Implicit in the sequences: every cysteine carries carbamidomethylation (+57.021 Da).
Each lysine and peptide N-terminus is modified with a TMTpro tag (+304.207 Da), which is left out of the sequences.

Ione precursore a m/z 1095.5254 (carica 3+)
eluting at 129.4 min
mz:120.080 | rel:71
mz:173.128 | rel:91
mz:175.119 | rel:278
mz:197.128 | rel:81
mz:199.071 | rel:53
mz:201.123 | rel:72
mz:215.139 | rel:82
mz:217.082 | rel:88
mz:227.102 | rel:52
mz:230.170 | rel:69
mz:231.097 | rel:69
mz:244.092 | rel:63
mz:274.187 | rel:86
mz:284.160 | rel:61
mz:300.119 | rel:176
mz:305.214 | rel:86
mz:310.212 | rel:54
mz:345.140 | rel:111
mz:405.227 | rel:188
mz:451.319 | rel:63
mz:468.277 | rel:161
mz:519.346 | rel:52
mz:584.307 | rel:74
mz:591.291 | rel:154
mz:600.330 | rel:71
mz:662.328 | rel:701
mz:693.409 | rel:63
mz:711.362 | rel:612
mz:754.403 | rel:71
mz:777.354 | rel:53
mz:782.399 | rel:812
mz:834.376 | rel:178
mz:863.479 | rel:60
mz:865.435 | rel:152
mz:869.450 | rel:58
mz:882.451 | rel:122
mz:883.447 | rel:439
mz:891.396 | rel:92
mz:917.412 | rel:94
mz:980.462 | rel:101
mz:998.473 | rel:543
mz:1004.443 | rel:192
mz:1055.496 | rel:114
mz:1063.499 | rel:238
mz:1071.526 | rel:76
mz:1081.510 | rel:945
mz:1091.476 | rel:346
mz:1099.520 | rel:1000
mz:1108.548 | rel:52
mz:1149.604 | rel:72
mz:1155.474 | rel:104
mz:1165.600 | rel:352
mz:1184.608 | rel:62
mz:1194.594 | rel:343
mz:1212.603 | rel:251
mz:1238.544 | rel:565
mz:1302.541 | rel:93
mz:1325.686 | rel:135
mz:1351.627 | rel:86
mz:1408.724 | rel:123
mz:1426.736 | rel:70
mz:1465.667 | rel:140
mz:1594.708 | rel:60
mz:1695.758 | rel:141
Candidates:
  YDQATDTILTVTENIFSSM(ox)GDAGEMVR, very strong
Elemental formula: C133[13C]7H223N33[15N]2O51S2
Calculated monoisotopic mass: 3283.5549 Da
Error: -0.2 ppm
Bonds covered: 19 of 26
Protein: Talin-1 (Tln1, P26039)
Residues: 798-824
Taxon: Mus musculus
Peak annotations:
mz:120.080 | rel:71 | id:immonium F
mz:173.128 | rel:91 | id:int. TV-CO
mz:175.119 | rel:278 | id:y1
mz:197.128 | rel:81 | id:int. TI-H2O
mz:199.071 | rel:53 | id:int. TD-H2O
mz:201.123 | rel:72 | id:int. TV
mz:215.139 | rel:82 | id:int. TI
mz:217.082 | rel:88 | id:int. TD
mz:227.102 | rel:52 | id:?
mz:230.170 | rel:69 | id:?
mz:231.097 | rel:69 | id:int. TE
mz:244.092 | rel:63 | id:int. DQ
mz:274.187 | rel:86 | id:y2
mz:284.160 | rel:61 | id:?
mz:300.119 | rel:176 | id:?
mz:305.214 | rel:86 | id:cleaved tag
mz:310.212 | rel:54 | id:?
mz:345.140 | rel:111 | id:int. TEN
mz:405.227 | rel:188 | id:y3
mz:451.319 | rel:63 | id:?
mz:468.277 | rel:161 | id:b1
mz:519.346 | rel:52 | id:?
mz:584.307 | rel:74 | id:?
mz:591.291 | rel:154 | id:y5
mz:600.330 | rel:71 | id:?
mz:662.328 | rel:701 | id:y6
mz:693.409 | rel:63 | id:?
mz:711.362 | rel:612 | id:b3
mz:754.403 | rel:71 | id:a4
mz:777.354 | rel:53 | id:y7
mz:782.399 | rel:812 | id:b4
mz:834.376 | rel:178 | id:y8
mz:863.479 | rel:60 | id:?
mz:865.435 | rel:152 | id:b5-H2O
mz:869.450 | rel:58 | id:?
mz:882.451 | rel:122 | id:?
mz:883.447 | rel:439 | id:b5
mz:891.396 | rel:92 | id:?
mz:917.412 | rel:94 | id:y9-CH4SO
mz:980.462 | rel:101 | id:?
mz:998.473 | rel:543 | id:b6
mz:1004.443 | rel:192 | id:y10-CH4SO
mz:1055.496 | rel:114 | id:?
mz:1063.499 | rel:238 | id:?
mz:1071.526 | rel:76 | id:a7
mz:1081.510 | rel:945 | id:b7-H2O
mz:1091.476 | rel:346 | id:y11-CH4SO
mz:1099.520 | rel:1000 | id:b7
mz:1108.548 | rel:52 | id:?
mz:1149.604 | rel:72 | id:?
mz:1155.474 | rel:104 | id:y11
mz:1165.600 | rel:352 | id:?
mz:1184.608 | rel:62 | id:a8
mz:1194.594 | rel:343 | id:b8-H2O
mz:1212.603 | rel:251 | id:b8
mz:1238.544 | rel:565 | id:y12-CH4SO
mz:1302.541 | rel:93 | id:y12
mz:1325.686 | rel:135 | id:b9
mz:1351.627 | rel:86 | id:y25 2+
mz:1408.724 | rel:123 | id:b10-H2O
mz:1426.736 | rel:70 | id:b10
mz:1465.667 | rel:140 | id:y14-CH4SO
mz:1594.708 | rel:60 | id:y15-CH4SO
mz:1695.758 | rel:141 | id:y16-CH4SO

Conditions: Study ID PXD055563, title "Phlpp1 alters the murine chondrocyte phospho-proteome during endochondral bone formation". The sample material stems from Mus musculus. Recorded for this sample: material: chondrocytes; extract: total protein (unenriched); fraction: 03. Proteins were digested with trypsin. The instrument in this experiment was Orbitrap Fusion Lumos.